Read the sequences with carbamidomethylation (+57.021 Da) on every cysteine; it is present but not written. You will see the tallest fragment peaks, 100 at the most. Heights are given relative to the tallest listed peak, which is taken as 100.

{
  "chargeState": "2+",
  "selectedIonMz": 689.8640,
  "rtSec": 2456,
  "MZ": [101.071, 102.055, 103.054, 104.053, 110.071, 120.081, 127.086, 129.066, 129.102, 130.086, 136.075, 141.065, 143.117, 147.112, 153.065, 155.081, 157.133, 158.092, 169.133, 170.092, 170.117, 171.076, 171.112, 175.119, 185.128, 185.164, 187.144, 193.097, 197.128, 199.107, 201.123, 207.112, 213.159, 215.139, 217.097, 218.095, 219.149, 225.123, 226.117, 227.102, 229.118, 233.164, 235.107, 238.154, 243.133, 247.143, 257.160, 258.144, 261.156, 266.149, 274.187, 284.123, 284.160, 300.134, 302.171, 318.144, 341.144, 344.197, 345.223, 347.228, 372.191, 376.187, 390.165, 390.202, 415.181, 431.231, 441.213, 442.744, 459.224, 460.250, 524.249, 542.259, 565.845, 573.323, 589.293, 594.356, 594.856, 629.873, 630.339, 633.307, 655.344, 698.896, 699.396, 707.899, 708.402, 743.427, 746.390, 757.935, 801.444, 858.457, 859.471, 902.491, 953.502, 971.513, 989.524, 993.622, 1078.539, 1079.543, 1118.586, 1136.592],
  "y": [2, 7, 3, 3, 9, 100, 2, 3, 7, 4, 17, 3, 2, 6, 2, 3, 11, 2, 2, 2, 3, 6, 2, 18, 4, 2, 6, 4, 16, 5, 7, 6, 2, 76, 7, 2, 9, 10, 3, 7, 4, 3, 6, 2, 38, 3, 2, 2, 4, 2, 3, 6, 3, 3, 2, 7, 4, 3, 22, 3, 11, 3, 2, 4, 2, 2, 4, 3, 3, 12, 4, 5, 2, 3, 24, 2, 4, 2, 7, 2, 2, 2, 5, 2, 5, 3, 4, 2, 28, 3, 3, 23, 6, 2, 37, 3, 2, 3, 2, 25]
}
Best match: ELFSTLVEDAVR
Certainty: 99%
Calculated monoisotopic mass: 1377.7140 Da
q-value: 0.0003
From protein: Methylenetetrahydrofolate--tRNA-(uracil-5-)-methyltransferase TrmFO (trmFO, B5Y8G1)
Protein positions: 97-108
Protein's organism: Coprothermobacter proteolyticus
Observed mass: 1377.713 Da
Stretches of unproven order: E1-L2, L6-V7
Peak assignments: 120.081 (imm. F), 215.139 (a2), 243.133 (b2), 989.524 (y9), 801.444 (y7), 1136.592 (y10), 589.293 (y5), 902.491 (y8), 345.223 (y3), 175.119 (y1), 460.250 (y4), 372.191 (b3-H2O), 225.123 (b2-H2O), 102.055 (a1), 201.123 (internal-VE-CO), 217.097 (internal-FS-H2O), 207.112 (internal-FS-CO), 235.107 (internal-FS), 390.202 (b3), 229.118 (internal-VE), 284.160 (internal-STL-H2O), 274.187 (y2), 459.224 (b4-H2O), 442.744 (y8-H2O(2+)), 257.160 (y2-NH3), 971.513 (y9-H2O), 143.117 (internal-AV-CO), 213.159 (internal-LV), 302.171 (internal-STL), 415.181 (internal-VEDA), 1118.586 (y10-H2O), 185.164 (internal-LV-CO), 158.092 (y1-NH3), 171.112 (internal-AV)
Probably mixed in: AISDFGPADIGYDIGPESIK/3 at m/z 689.01, with 147.112 (y1), 185.128 (b2), 347.228 (y3), 573.323 (y5), 743.427 (y7), 858.457 (y8), 1078.539 (y10)

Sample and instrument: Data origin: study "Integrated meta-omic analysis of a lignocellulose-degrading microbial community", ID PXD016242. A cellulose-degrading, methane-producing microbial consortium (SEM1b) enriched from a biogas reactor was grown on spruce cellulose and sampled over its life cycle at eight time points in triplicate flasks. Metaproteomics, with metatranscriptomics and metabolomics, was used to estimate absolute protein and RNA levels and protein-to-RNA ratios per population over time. The sample: organism: SEM1b microbial consortium (Ruminiclostridium thermocellum, Coprothermobacter proteolyticus, Methanothermobacter thermautotrophicus and others); material: cells from culture; medium: spruce cellulose medium; time: 18 h. Digestion of the proteins employed trypsin. Instrument and fragmentation method: Q Exactive, HCD.